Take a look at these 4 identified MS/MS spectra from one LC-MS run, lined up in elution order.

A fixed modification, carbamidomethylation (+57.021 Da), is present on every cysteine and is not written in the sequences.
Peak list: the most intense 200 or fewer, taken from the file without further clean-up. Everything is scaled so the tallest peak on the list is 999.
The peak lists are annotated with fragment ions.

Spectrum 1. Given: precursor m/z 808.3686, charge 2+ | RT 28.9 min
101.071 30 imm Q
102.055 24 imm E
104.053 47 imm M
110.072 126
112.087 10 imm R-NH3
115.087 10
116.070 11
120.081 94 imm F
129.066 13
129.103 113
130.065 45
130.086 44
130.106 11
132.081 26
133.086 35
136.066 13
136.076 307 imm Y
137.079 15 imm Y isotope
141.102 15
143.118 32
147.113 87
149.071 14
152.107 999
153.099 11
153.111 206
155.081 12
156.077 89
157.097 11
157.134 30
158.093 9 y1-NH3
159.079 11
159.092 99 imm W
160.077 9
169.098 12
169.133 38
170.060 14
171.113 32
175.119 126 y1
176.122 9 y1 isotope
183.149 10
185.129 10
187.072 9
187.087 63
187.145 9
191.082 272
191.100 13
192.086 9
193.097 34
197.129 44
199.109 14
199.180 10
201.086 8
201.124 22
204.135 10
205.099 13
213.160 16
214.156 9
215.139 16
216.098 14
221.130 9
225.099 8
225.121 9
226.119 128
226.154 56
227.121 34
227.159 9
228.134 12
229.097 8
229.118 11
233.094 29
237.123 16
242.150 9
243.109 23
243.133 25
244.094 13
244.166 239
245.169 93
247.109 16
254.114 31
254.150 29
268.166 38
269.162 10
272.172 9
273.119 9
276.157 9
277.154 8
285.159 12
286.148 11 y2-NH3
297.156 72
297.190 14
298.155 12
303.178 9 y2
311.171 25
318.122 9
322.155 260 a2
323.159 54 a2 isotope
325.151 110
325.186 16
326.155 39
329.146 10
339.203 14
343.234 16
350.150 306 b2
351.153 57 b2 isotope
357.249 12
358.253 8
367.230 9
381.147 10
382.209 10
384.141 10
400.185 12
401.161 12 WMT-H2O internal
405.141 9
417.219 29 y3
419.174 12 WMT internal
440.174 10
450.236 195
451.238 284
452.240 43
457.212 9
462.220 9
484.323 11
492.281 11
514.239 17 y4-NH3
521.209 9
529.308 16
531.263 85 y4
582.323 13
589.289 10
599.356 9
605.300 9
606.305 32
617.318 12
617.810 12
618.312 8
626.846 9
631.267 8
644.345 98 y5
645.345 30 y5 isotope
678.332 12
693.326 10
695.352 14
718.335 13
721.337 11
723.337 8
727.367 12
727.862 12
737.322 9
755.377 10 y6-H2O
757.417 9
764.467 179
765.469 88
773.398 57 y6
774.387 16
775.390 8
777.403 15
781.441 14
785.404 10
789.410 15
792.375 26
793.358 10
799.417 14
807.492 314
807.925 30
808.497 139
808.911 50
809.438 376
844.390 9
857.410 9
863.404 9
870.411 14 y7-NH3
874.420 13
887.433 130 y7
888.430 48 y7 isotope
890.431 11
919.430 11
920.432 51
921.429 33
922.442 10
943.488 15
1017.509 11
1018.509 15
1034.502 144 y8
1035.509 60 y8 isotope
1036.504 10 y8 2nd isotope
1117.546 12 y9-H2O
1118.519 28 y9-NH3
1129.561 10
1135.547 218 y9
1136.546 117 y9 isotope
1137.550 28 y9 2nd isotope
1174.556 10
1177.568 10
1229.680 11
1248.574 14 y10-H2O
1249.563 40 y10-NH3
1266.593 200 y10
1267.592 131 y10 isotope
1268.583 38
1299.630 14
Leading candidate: YWMTFNEINNQR - high

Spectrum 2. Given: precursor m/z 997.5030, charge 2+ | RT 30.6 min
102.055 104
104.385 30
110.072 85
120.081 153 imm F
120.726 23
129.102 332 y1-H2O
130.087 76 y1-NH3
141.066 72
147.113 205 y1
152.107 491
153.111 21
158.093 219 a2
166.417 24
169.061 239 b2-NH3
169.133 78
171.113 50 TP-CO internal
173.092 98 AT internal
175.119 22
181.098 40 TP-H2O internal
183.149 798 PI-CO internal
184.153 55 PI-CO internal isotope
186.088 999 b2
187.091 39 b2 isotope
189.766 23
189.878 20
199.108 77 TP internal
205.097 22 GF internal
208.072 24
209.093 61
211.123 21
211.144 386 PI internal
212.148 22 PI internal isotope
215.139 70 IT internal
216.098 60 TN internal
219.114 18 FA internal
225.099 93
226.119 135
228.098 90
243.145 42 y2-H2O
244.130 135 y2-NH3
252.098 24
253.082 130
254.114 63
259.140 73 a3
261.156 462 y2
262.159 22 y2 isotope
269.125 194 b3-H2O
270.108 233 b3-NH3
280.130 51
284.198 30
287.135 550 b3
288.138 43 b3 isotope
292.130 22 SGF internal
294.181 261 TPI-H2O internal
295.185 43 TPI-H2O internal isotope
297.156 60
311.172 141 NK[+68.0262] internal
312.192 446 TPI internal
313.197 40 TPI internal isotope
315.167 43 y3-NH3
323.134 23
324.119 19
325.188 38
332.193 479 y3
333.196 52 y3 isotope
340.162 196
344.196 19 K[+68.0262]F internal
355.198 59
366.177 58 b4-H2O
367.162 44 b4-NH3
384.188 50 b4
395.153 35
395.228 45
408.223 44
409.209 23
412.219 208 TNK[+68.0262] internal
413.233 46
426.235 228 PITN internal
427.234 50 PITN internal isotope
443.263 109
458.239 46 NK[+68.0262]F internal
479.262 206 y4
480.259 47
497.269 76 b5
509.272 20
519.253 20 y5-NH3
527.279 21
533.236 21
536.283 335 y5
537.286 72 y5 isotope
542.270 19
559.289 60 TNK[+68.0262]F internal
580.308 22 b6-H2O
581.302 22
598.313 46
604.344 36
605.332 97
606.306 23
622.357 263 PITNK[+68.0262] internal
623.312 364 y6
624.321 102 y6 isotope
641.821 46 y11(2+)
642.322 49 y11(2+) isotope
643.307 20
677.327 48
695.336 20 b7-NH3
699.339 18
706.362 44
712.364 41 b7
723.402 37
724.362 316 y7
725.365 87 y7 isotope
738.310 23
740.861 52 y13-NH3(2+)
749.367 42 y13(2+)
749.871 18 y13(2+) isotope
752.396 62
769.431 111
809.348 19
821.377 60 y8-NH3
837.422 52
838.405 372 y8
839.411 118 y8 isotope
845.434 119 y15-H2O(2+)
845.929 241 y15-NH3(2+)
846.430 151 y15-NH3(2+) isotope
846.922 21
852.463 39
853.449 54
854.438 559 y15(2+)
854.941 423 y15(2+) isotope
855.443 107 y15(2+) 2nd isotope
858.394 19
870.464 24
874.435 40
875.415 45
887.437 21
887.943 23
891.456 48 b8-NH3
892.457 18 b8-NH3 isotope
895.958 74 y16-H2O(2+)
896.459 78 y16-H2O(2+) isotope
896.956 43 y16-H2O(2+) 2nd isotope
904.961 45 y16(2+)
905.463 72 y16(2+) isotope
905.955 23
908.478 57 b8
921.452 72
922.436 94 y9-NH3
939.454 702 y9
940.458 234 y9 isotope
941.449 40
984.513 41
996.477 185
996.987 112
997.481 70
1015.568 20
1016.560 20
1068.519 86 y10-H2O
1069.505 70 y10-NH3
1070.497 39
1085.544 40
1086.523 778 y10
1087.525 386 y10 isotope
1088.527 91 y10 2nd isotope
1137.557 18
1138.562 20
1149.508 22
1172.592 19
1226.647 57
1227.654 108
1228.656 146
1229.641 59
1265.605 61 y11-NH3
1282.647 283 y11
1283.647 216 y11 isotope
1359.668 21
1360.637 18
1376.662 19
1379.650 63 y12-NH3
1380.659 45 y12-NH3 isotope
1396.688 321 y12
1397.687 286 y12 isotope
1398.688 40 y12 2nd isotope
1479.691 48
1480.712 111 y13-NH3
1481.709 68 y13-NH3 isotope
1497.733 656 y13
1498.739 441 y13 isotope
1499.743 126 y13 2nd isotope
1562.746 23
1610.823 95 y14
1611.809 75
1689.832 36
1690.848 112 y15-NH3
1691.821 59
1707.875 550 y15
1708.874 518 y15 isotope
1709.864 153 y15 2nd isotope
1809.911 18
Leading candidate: NATPITNK[+68.0262]FTNTSGFANK - high

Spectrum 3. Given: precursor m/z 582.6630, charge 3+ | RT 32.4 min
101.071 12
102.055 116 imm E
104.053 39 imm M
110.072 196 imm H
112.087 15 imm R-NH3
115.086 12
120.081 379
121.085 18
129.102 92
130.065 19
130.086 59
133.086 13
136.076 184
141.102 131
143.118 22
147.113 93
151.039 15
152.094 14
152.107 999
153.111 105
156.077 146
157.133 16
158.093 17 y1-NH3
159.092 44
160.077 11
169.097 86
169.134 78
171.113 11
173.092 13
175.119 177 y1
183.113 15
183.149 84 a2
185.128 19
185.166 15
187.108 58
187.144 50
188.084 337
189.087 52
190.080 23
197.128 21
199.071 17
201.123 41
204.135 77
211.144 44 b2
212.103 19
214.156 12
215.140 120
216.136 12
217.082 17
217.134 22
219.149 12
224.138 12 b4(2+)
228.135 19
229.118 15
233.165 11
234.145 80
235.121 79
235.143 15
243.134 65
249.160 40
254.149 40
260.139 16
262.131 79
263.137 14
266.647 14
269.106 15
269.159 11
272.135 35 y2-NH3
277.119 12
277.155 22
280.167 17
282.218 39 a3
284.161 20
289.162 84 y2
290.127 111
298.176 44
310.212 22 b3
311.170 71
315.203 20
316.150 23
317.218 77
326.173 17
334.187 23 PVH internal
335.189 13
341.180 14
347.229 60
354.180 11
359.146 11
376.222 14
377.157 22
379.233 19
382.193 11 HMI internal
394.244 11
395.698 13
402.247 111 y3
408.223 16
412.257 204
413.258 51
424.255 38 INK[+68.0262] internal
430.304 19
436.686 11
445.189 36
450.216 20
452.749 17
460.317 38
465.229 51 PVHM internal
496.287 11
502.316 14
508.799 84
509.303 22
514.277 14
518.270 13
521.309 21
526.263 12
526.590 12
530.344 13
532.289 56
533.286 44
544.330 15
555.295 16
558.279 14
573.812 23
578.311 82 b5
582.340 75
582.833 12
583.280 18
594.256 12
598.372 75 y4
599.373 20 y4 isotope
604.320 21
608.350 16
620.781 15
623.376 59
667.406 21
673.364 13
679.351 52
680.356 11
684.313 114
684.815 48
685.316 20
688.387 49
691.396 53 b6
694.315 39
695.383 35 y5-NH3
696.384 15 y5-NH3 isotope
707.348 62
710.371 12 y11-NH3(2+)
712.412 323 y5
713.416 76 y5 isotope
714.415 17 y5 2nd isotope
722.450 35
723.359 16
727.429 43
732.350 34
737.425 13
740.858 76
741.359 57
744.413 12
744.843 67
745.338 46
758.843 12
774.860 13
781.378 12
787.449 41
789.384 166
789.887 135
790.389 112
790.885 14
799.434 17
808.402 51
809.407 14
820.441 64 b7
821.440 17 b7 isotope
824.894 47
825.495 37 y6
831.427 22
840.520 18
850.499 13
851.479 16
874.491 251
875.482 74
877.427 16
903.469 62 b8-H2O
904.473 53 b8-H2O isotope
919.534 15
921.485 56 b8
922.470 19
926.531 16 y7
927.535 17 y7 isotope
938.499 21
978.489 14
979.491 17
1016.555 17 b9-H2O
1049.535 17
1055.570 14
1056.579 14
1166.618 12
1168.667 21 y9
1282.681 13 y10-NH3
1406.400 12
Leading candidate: IPVHMIETINK[+68.0262]LNR - high

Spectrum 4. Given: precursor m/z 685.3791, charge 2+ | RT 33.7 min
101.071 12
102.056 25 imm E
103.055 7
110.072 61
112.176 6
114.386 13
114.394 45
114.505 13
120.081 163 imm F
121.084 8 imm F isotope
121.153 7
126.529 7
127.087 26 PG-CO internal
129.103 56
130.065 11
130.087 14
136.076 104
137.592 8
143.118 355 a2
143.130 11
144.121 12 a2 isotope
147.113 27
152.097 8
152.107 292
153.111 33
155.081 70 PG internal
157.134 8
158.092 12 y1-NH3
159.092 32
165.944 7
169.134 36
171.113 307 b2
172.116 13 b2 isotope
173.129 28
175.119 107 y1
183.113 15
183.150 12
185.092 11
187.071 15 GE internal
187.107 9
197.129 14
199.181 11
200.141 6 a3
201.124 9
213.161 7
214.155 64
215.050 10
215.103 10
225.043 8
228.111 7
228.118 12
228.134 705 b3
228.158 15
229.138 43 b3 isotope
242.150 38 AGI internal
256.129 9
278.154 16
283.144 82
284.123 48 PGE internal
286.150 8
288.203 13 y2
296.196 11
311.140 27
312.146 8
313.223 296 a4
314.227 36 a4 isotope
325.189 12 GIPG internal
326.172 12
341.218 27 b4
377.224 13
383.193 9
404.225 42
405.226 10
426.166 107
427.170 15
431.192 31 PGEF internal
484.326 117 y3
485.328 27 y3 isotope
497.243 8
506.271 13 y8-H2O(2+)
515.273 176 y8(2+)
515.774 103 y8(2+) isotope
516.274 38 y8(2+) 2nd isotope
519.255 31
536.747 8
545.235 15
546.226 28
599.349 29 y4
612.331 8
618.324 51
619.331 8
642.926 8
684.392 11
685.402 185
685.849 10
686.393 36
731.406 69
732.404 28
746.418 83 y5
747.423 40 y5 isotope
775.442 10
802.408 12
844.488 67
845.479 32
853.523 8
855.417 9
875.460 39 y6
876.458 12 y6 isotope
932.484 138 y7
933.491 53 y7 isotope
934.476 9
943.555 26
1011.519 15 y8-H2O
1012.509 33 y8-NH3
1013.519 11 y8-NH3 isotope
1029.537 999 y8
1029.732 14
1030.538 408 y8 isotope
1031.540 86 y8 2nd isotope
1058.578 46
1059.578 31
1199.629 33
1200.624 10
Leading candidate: VAGIPGEFDK[+68.0262]LR - high

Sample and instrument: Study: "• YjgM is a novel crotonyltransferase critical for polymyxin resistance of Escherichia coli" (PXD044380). The sample originates from Escherichia coli. Conditions of this sample: material: whole-cell protein; genotype: wild type; extract: crotonyl-lysine peptide enrichment. The proteins underwent trypsin digestion. Acquisition: HCD on Q Exactive.